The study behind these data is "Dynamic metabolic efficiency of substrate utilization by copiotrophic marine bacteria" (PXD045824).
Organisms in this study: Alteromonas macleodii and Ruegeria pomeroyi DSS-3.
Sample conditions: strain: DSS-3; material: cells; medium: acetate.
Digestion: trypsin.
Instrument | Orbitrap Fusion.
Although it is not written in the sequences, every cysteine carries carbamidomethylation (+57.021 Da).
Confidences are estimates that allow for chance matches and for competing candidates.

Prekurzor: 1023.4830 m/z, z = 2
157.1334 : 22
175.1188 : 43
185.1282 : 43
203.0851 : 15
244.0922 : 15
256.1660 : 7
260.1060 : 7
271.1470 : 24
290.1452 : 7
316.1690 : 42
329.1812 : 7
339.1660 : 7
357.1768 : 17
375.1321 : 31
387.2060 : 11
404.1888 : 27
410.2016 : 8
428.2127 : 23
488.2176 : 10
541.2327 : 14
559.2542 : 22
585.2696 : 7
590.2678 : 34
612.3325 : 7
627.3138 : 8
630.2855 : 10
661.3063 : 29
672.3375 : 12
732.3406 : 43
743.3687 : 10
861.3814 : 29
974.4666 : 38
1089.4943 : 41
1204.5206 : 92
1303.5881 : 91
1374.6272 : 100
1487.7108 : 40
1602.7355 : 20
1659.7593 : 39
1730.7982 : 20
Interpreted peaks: 175.1188: y1+ | 290.1452: y2+ | 404.1888: y3+ | 590.2678: y4+ | 661.3063: y5+ | 732.3406: y6+ | 861.3814: y7+ | 974.4666: y8+ | 1089.4943: y9+ | 1204.5206: y10+ | 1303.5881: y11+ | 1374.6272: y12+ | 1487.7108: y13+ | 1602.7355: y14+ | 1659.7593: y15+ | 1730.7982: y16+ | 185.1282: b2+ | 316.1690: b3+ | 387.2060: b4+ | 559.2542: b6+ | 672.3375: b7+ | 743.3687: b8+ | 157.1334: a2+ | 203.0851: int(MA) | 244.0922: int(AGD) | 260.1060: int(MAG) | 357.1768: int(AGDL) | 375.1321: int(MAGD)
Interpretation: ALMAGDLAVDDLEAAWNDR
Assignment confidence: firm
Theoretical neutral mass: 2044.9524 Da; Precursor mass error: -0.5 ppm; Bond coverage: 17 of 18; Measured neutral mass: 2044.951 Da; Order taken from the database: A1-L2